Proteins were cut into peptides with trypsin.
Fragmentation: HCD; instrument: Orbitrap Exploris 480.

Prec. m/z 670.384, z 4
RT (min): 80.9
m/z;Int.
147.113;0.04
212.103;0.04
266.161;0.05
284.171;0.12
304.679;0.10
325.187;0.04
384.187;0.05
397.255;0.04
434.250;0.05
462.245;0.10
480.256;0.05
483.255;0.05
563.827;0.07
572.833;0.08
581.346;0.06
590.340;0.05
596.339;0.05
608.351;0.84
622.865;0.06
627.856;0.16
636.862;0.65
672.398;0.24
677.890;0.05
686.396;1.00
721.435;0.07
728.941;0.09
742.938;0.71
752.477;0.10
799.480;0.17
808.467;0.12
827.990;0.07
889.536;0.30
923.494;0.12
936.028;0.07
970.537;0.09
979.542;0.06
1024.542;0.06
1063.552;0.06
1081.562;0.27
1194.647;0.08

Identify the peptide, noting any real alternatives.
LRGLAIQHPGTQVLIGTDSIPNLHK
Est. probability: 0.99

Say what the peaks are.
y1+: 147.113
int. PN: 212.103
y2-H2O+: 266.161
y2+: 284.171
y5++: 304.679
int. IPN: 325.187
int. PGTQ: 384.187
y3+: 397.255
y8++: 462.245
int. PGTQV: 483.255
b11-H2O++: 563.827
b11++: 572.833
int. PGTQVL: 596.339
y5+: 608.351
b12-H2O++: 627.856
b12++: 636.862
b13++: 686.396
y6+: 721.435
b14++: 742.938
b7+: 752.477
b15++: 799.480
y7+: 808.467
b16++: 827.990
b8+: 889.536
y8+: 923.494
b18++: 936.028
b19-H2O++: 970.537
b19++: 979.542
y9+: 1024.542
y10-H2O+: 1063.552
y10+: 1081.562
y11+: 1194.647

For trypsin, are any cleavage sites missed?
1, after R2.

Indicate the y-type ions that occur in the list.
y1, y2, y3, y5, y6, y7, y8, y9, y10 and y11.